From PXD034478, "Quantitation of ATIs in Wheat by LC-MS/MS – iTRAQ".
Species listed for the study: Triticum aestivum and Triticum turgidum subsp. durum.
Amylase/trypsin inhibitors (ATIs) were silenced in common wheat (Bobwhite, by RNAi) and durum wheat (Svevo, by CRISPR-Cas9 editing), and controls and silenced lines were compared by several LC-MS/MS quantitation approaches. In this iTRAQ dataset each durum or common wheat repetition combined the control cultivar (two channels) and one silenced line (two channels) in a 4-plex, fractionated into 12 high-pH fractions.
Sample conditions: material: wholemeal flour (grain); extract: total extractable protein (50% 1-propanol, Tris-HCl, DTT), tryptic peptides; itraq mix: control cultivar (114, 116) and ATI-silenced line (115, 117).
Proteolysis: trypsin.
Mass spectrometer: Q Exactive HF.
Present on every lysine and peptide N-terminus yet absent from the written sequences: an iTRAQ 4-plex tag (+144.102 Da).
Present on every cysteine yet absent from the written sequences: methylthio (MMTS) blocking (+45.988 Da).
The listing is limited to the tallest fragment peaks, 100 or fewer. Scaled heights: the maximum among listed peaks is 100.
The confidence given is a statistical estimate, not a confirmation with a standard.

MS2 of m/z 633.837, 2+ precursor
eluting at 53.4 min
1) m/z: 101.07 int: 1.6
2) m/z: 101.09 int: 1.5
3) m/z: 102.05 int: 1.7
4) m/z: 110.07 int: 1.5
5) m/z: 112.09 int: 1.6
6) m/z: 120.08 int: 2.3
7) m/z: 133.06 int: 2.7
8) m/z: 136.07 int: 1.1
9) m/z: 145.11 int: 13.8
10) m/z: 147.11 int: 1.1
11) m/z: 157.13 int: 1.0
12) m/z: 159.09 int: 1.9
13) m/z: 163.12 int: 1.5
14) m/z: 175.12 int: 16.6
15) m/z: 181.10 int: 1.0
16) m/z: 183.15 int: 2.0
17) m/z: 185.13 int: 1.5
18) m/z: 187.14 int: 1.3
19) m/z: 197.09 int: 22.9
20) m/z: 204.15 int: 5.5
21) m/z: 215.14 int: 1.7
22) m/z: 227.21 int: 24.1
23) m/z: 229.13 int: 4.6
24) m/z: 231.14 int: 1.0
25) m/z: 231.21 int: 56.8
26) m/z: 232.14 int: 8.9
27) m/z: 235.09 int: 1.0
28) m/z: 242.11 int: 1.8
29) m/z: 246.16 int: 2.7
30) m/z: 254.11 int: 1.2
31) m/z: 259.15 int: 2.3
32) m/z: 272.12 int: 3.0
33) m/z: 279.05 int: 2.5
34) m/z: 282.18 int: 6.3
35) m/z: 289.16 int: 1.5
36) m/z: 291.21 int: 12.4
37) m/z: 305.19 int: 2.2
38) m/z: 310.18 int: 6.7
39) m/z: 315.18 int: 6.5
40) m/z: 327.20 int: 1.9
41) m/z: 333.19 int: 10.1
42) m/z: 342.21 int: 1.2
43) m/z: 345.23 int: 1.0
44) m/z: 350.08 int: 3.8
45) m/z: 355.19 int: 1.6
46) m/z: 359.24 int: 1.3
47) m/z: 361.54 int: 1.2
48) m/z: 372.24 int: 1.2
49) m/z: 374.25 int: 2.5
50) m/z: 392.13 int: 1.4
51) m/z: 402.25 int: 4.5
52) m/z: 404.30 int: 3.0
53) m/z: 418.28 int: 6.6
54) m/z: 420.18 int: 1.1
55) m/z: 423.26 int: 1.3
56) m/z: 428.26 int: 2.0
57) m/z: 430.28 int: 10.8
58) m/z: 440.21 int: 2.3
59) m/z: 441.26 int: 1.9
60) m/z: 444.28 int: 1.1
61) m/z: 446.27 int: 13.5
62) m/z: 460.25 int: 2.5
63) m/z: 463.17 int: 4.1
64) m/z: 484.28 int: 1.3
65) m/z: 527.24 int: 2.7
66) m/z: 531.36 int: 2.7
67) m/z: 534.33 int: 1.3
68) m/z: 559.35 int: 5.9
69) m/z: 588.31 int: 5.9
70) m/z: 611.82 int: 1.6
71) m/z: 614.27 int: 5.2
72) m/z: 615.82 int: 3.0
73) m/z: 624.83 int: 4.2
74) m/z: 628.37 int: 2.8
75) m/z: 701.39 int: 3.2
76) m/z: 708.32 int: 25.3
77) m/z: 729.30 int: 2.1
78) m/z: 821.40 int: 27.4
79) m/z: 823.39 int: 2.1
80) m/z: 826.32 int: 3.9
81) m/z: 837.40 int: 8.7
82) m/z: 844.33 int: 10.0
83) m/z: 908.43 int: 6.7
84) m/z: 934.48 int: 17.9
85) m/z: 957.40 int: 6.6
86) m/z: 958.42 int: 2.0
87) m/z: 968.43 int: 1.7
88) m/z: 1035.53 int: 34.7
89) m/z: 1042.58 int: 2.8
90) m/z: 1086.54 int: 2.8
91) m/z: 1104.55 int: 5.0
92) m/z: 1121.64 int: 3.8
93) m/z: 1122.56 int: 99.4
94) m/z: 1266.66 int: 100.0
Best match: STLLCEAIAR
Match confidence: very likely, 95%
Alternative assignments: -
Formula: C50[13C]3H95N14[15N]O16S2 | Bond coverage: 8 of 9 | Residues whose order the peaks leave open: C5-E6
Peak identities: {"102.05": "imm(E)", "112.09": "imm(R-17)", "145.11": "tag ion", "175.12": "y1", "204.15": "a1", "229.13": "y2-17", "232.14": "b1", "246.16": "y2", "305.19": "a2", "315.18": "b2-18", "333.19": "b2", "342.21": "y3-17", "350.08": "int. CEA", "359.24": "y3", "392.13": "int. LCE", "418.28": "a3", "428.26": "b3-18", "430.28": "y4", "446.27": "b3", "463.17": "int. LCEA", "531.36": "a4", "559.35": "b4", "624.83": "precursor-18^2", "708.32": "y6", "821.40": "y7", "837.40": "b6", "908.43": "b7", "934.48": "y8", "1035.53": "y9", "1266.66": "precursor"}